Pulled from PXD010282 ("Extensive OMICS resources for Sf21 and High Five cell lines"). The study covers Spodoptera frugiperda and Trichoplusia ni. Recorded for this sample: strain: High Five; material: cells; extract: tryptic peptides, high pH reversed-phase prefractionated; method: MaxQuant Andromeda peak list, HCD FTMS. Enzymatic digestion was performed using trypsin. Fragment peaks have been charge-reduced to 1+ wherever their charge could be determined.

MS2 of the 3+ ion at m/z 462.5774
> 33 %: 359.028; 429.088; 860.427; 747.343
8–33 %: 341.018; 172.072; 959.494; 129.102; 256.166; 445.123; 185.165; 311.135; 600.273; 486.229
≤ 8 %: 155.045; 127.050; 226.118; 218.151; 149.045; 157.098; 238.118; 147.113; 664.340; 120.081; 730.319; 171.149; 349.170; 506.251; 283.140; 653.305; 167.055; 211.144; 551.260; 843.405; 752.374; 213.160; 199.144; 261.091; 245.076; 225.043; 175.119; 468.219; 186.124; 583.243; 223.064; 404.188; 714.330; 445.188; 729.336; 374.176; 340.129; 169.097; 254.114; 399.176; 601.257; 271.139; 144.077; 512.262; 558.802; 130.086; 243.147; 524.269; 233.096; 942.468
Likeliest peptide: GNVGVVIFNHSDK (99%)
Modifications: none; Formula: C61H96N18O19; Precursor mass error: +0.3 ppm; Matched intensity: 42%; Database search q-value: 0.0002; Stretches of unproven order: G1-N2, G4-V5, S11-D12
Assignments: 860.427: y_7 | 747.343: y_6 | 172.072: b_2 | 959.494: y_8 | 129.102: y_1-H2O | 256.166: VGV internal | 311.135: b_4-NH3 | 600.273: y_5 | 486.229: y_4 | 155.045: b_2-NH3 | 147.113: y_1 | 120.081: immonium F | 730.319: y_6-NH3 | 349.170: y_3 | 843.405: y_7-NH3 | 468.219: y_4-H2O | 583.243: y_5-NH3 | 729.336: y_6-H2O | 374.176: y_6++ | 254.114: b_3-NH3 | 399.176: FNH internal | 271.139: b_3 | 144.077: a_2 | 512.262: IFNH internal | 130.086: y_1-NH3 | 243.147: a_3 | 942.468: y_8-NH3